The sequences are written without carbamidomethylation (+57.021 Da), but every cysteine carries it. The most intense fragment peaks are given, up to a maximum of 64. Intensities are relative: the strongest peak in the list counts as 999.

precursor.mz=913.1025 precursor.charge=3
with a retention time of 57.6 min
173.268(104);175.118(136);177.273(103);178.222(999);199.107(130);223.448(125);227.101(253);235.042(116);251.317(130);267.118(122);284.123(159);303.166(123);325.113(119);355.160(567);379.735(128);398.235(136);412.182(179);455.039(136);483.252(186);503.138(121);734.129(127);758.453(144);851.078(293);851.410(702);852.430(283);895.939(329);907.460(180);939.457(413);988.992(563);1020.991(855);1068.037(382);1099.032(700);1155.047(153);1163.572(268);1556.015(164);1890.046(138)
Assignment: DAPEQGVYSSPAEAIM[+15.9949]AMDRGALSVR
Reliability: 55%
Not ruled out: DAPEQGVYSSPAEAIMAM[+15.9949]DRGALSVR - 35%
Protein: DNA-directed RNA polymerase subunit beta' (rpoC, A0QS66)
Measured neutral mass: 2736.286 Da
Ion assignments (first sequence): {"y1": 175.118, "y7": 758.453, "y7++": 379.735, "y16++": 852.430, "y17++": 895.939, "y18++": 939.457, "y19++": 1020.991, "y21++": 1099.032, "y24+++": 851.078, "b3": 284.123, "y18-CH4SO++": 907.460, "y19-CH4SO++": 988.992, "internal PEQ": 355.160, "internal PEQG": 412.182, "y24+++ isotope": 851.410}

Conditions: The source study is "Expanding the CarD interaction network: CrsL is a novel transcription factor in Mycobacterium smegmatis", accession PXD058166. The sample under study is from Mycolicibacterium smegmatis. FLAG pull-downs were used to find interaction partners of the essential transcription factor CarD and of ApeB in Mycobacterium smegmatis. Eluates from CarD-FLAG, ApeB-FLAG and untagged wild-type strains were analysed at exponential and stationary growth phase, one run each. Protein digestion was performed with trypsin. The measurements used Orbitrap Fusion Lumos as the mass spectrometer and HCD for fragmentation.